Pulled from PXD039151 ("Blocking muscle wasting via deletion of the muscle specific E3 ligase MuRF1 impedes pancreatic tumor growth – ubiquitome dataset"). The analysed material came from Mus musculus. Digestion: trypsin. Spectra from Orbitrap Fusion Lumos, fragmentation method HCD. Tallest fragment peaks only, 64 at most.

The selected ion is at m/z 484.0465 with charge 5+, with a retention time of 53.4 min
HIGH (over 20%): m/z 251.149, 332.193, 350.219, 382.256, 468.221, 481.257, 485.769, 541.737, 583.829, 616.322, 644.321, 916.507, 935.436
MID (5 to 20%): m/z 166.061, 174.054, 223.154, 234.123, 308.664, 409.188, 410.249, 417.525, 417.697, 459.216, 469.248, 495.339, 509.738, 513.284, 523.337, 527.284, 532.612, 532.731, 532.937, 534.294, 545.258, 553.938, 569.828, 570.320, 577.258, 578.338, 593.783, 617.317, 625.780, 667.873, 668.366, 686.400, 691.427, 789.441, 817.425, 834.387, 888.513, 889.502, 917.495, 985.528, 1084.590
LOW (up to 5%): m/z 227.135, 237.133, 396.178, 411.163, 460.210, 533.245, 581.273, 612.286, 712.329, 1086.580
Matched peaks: 332.193: y3 +GQK; 469.248: y4 +H; 616.322: y5 +F; 308.664: y5++; 834.387: y6 +W[Dioxidation]; 417.697: y6++; 935.436: y7 +T; 468.221: y7++; 541.737: y8++ +M[Oxidation]; 577.258: y9++ +A; 625.780: y10++ +P; 417.525: y10+++; 553.938: y14+++; 251.149: b2 +LH; 350.219: b3 +V; 481.257: b4 +M; 644.321: b5 +Y; 485.769: b8++ +IGR; 534.294: b9++ +P; 583.829: b10++ +V; 667.873: b12++ +PA; 409.188: y6-NH3++; 459.216: y7-H2O++; 509.738: y8-CH4SO++; 532.731: y8-H2O++; 545.258: y9-CH4SO++; 593.783: y10-CH4SO++; 223.154: a2; 237.133: internal-HV; 410.249: internal-GRPV
Putative IDs: {"LHVMYIGRPVPAM[Oxidation]TW[Dioxidation]FHGQK": "90%"}
Calculated mass: 2415.1980 Da
Mass error: -0.8 ppm
Explained intensity: 67%
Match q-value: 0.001
Protein match: Titin (Ttn, A2ASS6)
Location: 32437-32456
Measured neutral mass: 2415.196 Da
Order not shown by the fragments: L1-H2, G7-R8, G18-K20